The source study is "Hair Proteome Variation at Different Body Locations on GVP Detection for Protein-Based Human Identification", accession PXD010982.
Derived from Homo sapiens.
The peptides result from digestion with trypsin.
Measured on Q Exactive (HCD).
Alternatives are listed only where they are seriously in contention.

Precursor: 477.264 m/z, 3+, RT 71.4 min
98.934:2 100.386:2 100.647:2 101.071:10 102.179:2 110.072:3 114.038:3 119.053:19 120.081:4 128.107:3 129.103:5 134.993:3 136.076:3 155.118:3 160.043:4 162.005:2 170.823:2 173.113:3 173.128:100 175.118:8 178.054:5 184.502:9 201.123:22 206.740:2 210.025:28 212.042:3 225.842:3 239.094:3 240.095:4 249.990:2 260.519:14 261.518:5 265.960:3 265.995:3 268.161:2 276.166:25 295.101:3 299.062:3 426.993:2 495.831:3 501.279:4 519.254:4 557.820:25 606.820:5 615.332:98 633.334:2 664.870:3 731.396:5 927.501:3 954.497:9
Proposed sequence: TVDLNRVLNETR
Probability correct: 99%
Close rivals: none found
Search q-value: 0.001
From protein: Keratin, type I cuticular Ha1 (KRT31, Q15323)
Location: 218-229
Taxon: Homo sapiens
Assignments: {"a2": 173.128, "y1": 175.118, "b2": 201.123, "y2": 276.166, "y8++": 501.279, "y4": 519.254, "y9++": 557.820, "y10-NH3++": 606.820, "y10++": 615.332, "y11++": 664.870, "y6": 731.396}